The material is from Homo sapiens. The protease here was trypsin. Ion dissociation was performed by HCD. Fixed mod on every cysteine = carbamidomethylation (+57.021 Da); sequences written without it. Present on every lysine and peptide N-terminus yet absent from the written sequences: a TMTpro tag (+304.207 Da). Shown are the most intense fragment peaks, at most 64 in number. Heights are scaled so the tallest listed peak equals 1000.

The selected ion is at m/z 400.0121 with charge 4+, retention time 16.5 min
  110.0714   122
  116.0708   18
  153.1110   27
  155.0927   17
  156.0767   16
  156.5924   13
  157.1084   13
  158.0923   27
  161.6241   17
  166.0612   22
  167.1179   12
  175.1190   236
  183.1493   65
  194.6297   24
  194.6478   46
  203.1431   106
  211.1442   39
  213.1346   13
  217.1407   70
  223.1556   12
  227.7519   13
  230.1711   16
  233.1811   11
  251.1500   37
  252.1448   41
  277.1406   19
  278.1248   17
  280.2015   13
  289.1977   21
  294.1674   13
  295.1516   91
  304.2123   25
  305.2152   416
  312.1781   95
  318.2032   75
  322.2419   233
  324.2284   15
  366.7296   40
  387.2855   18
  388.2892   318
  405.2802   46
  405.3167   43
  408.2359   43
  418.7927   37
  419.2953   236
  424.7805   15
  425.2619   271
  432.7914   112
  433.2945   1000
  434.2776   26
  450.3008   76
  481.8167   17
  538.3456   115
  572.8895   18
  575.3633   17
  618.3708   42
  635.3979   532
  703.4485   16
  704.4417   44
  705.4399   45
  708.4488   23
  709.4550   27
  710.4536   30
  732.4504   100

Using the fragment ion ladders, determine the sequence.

The precursor m/z of 400.0121 at charge 4+ translates to a neutral mass of 1596.019 Da.

Starting from water plus a proton (19.018), the y series reads from the C-terminus:
y1 175.1190: +156.1012 = R
y2 312.1781: +137.0591 = H
y3 425.2619: +113.0838 = L/I
y4 538.3456: +113.0837 = L/I
y5 635.3979: +97.0523 = P
y6 732.4504: +97.0525 = P
The gap from the last y ion to the whole peptide (MH+) is 864.58, which corresponds to a mass that would fit K(+304.21) + Q, after taking off the terminal +304.21

These singly charged ions give only part of the sequence: [gap 864.58]PPLLHR. L stands for leucine or isoleucine, which have the same mass.

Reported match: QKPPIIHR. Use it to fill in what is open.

The gap of 864.58 is (tmtpro)-QK(tmtpro), calculated 864.568.
Its calculated mass is 1596.012 Da, and the precursor gives 1596.019.

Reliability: 99%
Explained peaks: {"110.07": "imm. H", "156.59": "y2^2", "157.11": "y1-18", "158.09": "y1-17", "175.12": "y1", "183.15": "int PI-28", "211.14": "int PI", "213.13": "y3^2", "223.16": "int IH-28", "251.15": "int IH", "294.17": "y2-18", "295.15": "y2-17", "305.22": "tag ion", "312.18": "y2", "318.20": "y5^2", "324.23": "int PII", "366.73": "y6^2", "405.28": "a1", "408.24": "y3-17", "424.78": "b2-17^2", "425.26": "y3", "433.29": "b2^2", "481.82": "b3^2", "538.35": "y4", "618.37": "y5-17", "635.40": "y5", "703.45": "b7-17^2", "732.45": "y6"}